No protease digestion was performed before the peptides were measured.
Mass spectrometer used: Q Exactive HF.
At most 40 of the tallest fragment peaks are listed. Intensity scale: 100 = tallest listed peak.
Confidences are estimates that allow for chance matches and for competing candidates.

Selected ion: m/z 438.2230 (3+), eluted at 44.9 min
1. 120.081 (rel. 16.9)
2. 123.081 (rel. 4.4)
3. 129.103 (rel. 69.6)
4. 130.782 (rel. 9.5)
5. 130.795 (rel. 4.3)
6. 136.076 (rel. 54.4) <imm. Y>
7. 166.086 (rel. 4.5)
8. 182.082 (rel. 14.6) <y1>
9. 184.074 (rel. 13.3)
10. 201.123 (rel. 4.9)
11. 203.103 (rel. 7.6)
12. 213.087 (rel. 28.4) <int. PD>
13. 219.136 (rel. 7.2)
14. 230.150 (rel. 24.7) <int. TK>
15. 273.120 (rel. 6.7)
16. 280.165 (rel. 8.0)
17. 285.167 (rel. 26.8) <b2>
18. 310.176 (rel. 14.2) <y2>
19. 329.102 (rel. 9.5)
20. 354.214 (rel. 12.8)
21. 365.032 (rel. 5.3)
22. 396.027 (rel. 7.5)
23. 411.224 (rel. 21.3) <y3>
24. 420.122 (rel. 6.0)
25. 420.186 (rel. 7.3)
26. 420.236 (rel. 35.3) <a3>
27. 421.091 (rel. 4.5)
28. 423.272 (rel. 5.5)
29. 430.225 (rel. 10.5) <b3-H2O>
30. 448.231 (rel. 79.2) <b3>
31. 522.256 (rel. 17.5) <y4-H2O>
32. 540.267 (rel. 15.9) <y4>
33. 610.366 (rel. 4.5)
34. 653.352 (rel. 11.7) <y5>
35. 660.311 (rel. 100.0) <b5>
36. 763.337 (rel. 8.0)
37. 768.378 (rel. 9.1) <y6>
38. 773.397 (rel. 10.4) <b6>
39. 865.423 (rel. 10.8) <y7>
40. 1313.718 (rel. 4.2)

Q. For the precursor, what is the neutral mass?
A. 1311.647 Da [(m/z − 1.00728) × 3].

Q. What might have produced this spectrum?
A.
* RQYPDLETKY (confidence 0.99)

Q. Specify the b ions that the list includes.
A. b2, b3, b5 and b6.

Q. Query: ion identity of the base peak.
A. That's b5 at m/z 660.311, in other words the first 5 residues (RQYPD), charge 1+.

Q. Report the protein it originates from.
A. Zinc finger protein 82 homolog (ZFP82, Q8N141), residues 73 to 82.